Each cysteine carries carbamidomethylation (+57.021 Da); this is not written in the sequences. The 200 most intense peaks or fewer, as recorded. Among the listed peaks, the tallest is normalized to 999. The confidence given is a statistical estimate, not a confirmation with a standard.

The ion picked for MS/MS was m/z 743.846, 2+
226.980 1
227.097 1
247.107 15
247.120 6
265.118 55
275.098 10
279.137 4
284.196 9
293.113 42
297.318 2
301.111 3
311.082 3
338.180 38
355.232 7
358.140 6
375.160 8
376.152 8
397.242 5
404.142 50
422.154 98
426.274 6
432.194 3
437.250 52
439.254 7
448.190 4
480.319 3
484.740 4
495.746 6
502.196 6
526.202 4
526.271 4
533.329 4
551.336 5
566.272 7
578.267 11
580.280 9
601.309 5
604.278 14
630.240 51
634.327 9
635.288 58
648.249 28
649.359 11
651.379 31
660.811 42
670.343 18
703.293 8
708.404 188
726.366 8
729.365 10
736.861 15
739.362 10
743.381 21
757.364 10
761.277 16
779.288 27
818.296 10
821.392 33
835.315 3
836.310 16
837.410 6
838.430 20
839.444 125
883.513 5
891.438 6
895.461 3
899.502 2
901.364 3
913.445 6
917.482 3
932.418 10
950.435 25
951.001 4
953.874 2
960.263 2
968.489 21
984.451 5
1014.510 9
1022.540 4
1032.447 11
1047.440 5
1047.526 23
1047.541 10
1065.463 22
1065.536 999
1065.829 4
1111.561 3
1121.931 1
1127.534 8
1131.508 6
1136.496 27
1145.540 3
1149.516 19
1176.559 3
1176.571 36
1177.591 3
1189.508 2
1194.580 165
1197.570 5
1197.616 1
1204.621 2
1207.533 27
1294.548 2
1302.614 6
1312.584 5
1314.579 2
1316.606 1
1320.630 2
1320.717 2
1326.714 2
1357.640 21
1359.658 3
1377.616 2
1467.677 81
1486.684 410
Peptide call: EYEPEMGK[+86.0368]VYR
Conf.: 0.90
Monoisotopic mass: 1485.6810 Da; Share of listed intensity explained: 77%; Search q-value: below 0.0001; Neutral mass: 1485.677 Da; Order not shown by the fragments: none
Assignments: 338.180 is y2, 437.250 is y3, 651.379 is y4, 708.404 is y5, 839.444 is y6, 968.489 is y7, 484.740 is y7²⁺, 1065.536 is y8, 1194.580 is y9, 1357.640 is y10, 293.113 is b2, 422.154 is b3, 648.249 is b5, 779.288 is b6, 836.310 is b7, 1149.516 is b9, 1312.584 is b10, 1047.526 is y8-H2O, 1176.571 is y9-H2O, 275.098 is b2-H2O, 404.142 is b3-H2O, 630.240 is b5-H2O, 761.277 is b6-H2O, 818.296 is b7-H2O, 1131.508 is b9-H2O, 1294.548 is b10-H2O, 265.118 is a2, 1486.684 is precursor, 358.140 is int PEM

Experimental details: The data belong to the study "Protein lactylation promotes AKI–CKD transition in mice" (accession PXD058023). Organism of origin: Mus musculus. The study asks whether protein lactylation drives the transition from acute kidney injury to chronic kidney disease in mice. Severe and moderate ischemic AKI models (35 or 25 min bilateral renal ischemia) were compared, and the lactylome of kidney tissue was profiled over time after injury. Conditions of this sample: material: kidney. Cleaved with trypsin. Spectra were acquired on timsTOF Pro. Where isotope peaks gave a fragment's charge, it was converted to its singly charged m/z.